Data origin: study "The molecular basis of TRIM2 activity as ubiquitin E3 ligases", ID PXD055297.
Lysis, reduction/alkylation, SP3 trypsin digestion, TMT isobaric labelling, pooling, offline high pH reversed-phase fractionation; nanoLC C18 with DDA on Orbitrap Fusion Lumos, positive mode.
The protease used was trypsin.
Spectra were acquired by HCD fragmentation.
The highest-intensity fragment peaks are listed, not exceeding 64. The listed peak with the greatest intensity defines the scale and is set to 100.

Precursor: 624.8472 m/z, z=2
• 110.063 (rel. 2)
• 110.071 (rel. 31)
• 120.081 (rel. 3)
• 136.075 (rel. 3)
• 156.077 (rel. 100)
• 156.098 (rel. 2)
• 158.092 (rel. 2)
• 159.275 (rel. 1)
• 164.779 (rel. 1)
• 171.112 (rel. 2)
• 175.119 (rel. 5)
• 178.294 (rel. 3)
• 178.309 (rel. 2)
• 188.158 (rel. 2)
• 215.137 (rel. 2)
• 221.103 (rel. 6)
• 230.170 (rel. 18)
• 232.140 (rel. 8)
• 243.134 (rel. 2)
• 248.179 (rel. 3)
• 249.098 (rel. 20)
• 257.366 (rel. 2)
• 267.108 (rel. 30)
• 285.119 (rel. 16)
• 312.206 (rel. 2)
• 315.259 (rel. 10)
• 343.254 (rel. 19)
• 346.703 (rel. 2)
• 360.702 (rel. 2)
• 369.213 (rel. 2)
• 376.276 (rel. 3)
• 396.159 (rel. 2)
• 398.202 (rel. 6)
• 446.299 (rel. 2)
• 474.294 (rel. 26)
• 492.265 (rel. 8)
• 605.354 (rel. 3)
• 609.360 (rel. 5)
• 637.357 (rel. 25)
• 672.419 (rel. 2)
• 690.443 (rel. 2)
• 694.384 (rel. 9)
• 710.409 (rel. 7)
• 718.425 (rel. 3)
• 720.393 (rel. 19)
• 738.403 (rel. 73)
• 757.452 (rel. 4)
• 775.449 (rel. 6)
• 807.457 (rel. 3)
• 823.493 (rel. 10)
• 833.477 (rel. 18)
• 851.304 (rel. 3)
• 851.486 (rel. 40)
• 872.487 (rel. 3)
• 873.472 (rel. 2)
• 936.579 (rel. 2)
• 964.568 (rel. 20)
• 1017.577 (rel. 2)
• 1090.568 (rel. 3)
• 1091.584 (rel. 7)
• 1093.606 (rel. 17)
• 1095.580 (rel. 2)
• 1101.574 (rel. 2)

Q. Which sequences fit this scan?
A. [TMT6plex]-IMYTILEH (confidence 0.99)

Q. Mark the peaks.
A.
- H immonium, 110.07
- Y immonium, 136.08
- y1, 156.08
- internal TI, 215.14
- whole tag, 230.17
- internal LE, 243.13
- y2-H2O, 267.11
- y2, 285.12
- a1, 315.26
- b1, 343.25
- internal MYT, 396.16
- y3, 398.20
- a2, 446.30
- b2, 474.29
- a3, 609.36
- b3, 637.36
- a4, 710.41
- b4-H2O, 720.39
- b4, 738.40
- a5, 823.49
- b5-H2O, 833.48
- b5, 851.49
- a6, 936.58
- b6, 964.57
- b7, 1093.61

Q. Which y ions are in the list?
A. y1, y2 and y3.

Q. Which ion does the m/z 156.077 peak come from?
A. The peak at m/z 156.077 is the ion y1, which here means the last residue (H), charge 1+.

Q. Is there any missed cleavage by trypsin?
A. None present.

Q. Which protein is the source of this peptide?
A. Glycine--tRNA ligase (Gars1, Q9CZD3, Mus musculus), residues 574 to 581.